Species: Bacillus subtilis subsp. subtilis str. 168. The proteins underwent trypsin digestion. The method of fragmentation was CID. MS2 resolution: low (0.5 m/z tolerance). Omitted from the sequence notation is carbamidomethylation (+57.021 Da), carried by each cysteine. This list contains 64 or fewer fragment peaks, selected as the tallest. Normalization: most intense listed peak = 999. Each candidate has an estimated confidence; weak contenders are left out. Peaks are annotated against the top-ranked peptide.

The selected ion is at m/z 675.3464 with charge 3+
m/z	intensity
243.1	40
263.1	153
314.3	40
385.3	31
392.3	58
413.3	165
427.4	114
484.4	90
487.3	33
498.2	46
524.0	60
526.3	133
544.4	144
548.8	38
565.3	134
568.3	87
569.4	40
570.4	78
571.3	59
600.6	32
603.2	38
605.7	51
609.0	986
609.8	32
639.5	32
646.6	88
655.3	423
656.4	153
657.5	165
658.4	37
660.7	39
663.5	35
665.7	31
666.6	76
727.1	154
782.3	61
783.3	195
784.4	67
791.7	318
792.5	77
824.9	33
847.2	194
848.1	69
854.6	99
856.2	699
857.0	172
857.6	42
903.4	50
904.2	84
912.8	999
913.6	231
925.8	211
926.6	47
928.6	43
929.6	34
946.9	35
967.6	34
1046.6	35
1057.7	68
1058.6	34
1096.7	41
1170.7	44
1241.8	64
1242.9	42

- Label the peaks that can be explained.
  y4 at 568.3, y5 at 655.3, y6 at 783.3, y6^2 at 392.3, y7 at 854.6, y8 at 967.6, y8^2 at 484.4, y9 at 1096.7, y9^2 at 548.8, y10^2 at 605.7, y12^2 at 727.1, y13^2 at 791.7, y14^2 at 856.2, y15^2 at 912.8, y15^3 at 609.0, y16^3 at 646.6, b3 at 314.3, b8 at 928.6, b9 at 1057.7, b10 at 1170.7, b11 at 1241.8, b16^2 at 925.8, y14-H2O^2 at 847.2, a5 at 544.4, y4 M+1 at 569.4, y5 M+1 at 656.4, y6 M+1 at 784.4, b9 M+1 at 1058.6, b11 M+1 at 1242.9

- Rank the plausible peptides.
  SLLEEDKIELAKSFMDR
Match probability: 99%
Alternative assignments: none in contention

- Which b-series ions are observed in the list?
  b3, b8, b9, b10, b11 and b16.

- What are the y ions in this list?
  y4, y5, y6, y7, y8, y9, y10, y12, y13, y14, y15 and y16.

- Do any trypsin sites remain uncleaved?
  missed=2; after K7 and K12.